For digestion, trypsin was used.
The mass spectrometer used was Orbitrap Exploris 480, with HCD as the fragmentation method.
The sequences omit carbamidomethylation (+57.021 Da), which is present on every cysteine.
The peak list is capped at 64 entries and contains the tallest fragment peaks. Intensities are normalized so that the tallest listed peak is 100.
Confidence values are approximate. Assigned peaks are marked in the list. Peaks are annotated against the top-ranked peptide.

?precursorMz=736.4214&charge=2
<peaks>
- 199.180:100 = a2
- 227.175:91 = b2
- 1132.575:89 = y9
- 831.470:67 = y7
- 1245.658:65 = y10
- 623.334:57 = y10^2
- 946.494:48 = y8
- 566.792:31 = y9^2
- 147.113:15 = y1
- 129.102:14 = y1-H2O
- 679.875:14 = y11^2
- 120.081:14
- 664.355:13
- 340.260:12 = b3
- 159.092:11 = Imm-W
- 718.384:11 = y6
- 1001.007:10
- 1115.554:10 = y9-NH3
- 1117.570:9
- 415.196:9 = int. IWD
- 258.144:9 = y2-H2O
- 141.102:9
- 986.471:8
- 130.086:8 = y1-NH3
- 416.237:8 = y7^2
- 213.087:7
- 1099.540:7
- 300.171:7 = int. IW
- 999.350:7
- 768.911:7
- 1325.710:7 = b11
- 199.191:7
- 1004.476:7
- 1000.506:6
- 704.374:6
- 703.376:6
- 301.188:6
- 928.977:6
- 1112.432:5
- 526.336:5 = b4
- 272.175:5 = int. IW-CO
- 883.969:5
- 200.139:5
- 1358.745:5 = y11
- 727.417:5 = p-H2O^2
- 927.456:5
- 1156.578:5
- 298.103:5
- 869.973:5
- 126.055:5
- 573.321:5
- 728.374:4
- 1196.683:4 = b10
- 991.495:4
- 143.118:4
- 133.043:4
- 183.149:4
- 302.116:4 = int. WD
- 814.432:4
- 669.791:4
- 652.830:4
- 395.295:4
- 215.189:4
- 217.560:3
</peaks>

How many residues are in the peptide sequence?
Residues: 12.

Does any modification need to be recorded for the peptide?
Nope.

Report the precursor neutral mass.
A neutral mass of 1470.828 Da follows from (m/z − 1.00728) × 2.

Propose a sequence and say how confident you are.
LIIWDIRTGQEK
Confidence in the match: 90%

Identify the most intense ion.
Ion a2 is the peak at m/z 199.180: the first 2 residues (LI), charge 1+, minus CO.

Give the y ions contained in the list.
y1, y6, y7, y8, y9, y10 and y11.

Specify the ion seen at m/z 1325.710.
That's b11 at m/z 1325.710, in other words the first 11 residues (LIIWDIRTGQE), charge 1+.

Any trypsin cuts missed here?
1 missed: after R7.